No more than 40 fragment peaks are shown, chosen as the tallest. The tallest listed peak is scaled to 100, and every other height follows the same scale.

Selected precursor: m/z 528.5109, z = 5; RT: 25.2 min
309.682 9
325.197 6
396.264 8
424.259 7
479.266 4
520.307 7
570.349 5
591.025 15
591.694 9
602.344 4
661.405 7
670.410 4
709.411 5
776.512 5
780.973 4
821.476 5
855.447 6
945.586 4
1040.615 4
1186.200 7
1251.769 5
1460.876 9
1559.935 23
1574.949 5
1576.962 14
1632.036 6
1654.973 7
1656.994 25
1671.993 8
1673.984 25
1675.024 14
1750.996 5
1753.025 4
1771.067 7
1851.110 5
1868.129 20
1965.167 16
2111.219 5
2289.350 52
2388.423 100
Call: SYPARVPPPPPIARAVVPSKRQRV
Probability correct: 90%
Mods: none
Calculated mass: 2637.5343 Da
Intensity explained: 52%
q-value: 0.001
Protein match: Heterogeneous nuclear ribonucleoproteins C1/C2 (HNRNPC, P07910)
Species: Homo sapiens
Observed mass: 2637.518 Da
Order taken from the database: S1-Y2, P3-V6, P11-R14, A15-V24
Peak annotations: 325.20 is internal-PAR | 424.26 is internal-PARV | 570.35 is y10²⁺ | 591.03 is y16³⁺ | 1186.20 is y22-NH3²⁺ | 1559.94 is y14-NH3 | 1576.96 is y14 | 1656.99 is y15-NH3 | 1751.00 is b17-H2O | 1771.07 is y16 | 1868.13 is y17 | 1965.17 is y18 | 2388.42 is y22

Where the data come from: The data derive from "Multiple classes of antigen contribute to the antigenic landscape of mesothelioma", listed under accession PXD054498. In terms of species, the sample is from Homo sapiens. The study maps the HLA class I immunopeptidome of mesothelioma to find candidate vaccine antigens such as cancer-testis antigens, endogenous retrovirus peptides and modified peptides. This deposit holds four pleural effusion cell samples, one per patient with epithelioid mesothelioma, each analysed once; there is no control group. Conditions of this sample: material: pleural effusion cells; clinical group: epithelioid malignant pleural mesothelioma; extract: HLA class I peptides (W6/32 immunoprecipitation). Digestion: none; peptides measured without protease treatment. Spectra from Bruker Daltonics timsTOF series.